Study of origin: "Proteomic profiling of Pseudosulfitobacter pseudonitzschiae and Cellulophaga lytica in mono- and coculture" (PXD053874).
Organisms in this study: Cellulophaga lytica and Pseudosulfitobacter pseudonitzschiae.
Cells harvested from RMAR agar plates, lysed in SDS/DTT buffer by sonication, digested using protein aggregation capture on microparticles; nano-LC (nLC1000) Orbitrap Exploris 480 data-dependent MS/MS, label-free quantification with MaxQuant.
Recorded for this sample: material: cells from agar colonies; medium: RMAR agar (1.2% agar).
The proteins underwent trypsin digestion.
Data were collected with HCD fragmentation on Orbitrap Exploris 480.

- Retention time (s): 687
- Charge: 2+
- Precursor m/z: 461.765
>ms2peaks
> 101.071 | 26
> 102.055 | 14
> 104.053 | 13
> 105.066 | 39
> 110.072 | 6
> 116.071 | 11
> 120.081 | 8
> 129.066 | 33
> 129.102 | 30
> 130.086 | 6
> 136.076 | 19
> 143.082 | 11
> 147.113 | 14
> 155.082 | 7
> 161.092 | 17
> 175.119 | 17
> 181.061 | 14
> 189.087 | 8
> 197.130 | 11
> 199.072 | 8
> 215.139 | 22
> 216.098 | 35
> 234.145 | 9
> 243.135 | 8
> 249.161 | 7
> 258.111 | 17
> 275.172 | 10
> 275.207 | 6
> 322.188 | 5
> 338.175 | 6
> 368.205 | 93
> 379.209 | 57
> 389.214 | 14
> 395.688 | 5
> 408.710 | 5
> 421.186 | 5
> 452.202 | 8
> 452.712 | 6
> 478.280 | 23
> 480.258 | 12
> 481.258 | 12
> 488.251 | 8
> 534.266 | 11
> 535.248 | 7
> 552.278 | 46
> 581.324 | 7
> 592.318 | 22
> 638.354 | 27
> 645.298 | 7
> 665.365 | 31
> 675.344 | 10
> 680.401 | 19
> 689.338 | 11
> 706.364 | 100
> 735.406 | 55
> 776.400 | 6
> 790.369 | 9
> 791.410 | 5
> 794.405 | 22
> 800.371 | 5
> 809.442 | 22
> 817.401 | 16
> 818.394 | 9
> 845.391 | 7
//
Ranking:
  IEEYIKK: uncertain
  LEEYLKK: uncertain
Neutral mass: 921.515 Da
Labelled peaks (top candidate):
- 102.055: imm. E
- 129.102: y(1)-18
- 130.086: y(1)-17
- 136.076: imm. Y
- 147.113: y(1)
- 215.139: a(2)
- 243.135: b(2)
- 275.207: y(2)
- 535.248: b(4)
- 680.401: y(5)
- 809.442: y(6)
Probably mixed in: SQNNVGFR (2+), giving y(1) 175.119, b(2) 216.098, y(2) 322.188, y(3) 379.209, y(4) 478.280, y(5) 592.318, y(6) 706.364